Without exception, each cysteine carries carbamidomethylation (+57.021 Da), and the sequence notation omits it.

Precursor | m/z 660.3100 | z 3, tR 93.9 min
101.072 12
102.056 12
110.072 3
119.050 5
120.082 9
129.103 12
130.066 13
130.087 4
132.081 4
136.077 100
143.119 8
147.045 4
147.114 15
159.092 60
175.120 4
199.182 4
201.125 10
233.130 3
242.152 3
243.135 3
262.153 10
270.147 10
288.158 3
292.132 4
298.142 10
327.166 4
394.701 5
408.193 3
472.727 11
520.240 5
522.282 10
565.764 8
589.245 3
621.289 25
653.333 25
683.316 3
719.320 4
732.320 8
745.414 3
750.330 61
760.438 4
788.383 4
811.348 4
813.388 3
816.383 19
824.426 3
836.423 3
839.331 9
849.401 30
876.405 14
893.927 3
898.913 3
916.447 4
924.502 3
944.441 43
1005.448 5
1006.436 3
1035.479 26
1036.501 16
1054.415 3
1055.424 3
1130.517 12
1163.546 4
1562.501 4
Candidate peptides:
  RHVEMYQWVETEESR: very strong
PTMs: none
Elemental formula: C85H127N25O28S
Precursor error: +4.0 ppm
Protein: Transmembrane protein 43 (TMEM43, Q9BTV4)
Labelled peaks:
* 101.072 = imm(Q)
* 102.056 = imm(E)
* 110.072 = imm(H)
* 136.077 = imm(Y)
* 159.092 = imm(W)
* 175.120 = y1
* 262.153 = y2
* 292.132 = internal-YQ
* 327.166 = b5++
* 472.727 = b7++
* 520.240 = y4
* 522.282 = b4
* 565.764 = b8++
* 621.289 = y5
* 732.320 = y6-H2O
* 750.330 = y6
* 816.383 = b6
* 849.401 = y7
* 916.447 = a7
* 944.441 = b7
* 1035.479 = y8
* 1130.517 = b8
* 1163.546 = y9

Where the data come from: Species: Homo sapiens. Enzyme used for proteolysis: trypsin. The data were collected using HCD fragmentation.